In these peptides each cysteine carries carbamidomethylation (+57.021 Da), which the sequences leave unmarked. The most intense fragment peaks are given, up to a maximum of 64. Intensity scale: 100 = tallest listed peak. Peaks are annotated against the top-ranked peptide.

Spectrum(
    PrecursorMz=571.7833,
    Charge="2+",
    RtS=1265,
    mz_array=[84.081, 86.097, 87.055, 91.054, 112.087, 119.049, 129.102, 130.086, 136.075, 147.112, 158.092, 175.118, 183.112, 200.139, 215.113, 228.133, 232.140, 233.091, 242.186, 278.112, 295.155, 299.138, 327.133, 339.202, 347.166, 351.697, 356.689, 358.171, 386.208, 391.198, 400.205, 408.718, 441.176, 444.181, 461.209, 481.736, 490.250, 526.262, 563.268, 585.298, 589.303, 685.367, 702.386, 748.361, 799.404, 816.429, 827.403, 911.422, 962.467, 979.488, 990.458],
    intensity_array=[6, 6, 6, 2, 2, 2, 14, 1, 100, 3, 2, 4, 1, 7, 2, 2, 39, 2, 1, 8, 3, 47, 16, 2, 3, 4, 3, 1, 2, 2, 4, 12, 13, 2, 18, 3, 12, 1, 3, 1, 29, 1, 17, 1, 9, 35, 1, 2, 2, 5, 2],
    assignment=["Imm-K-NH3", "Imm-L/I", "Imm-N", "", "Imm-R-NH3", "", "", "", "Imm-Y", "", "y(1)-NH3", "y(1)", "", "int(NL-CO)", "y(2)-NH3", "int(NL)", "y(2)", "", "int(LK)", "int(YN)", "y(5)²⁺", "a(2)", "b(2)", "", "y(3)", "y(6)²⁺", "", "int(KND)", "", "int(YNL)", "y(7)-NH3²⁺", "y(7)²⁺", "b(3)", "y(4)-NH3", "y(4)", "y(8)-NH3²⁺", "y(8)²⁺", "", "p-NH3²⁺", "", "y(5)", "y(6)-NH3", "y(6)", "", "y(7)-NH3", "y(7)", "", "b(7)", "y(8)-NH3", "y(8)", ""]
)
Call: YYNLKNDGR (prob. 0.99)
Molecular formula: C50H75N15O16
Monoisotopic mass: 1141.5516 Da
Error: +0.4 ppm
Cleavages seen: 8 of 8
Taxon: Homo sapiens
Residues the ladder does not order: none

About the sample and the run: Species of origin: Homo sapiens. Sample conditions: strain: MDA-MB-231; material: conditioned medium (secretome); method: SILAC, Q Exactive. Protease: trypsin. Spectra were acquired by HCD fragmentation.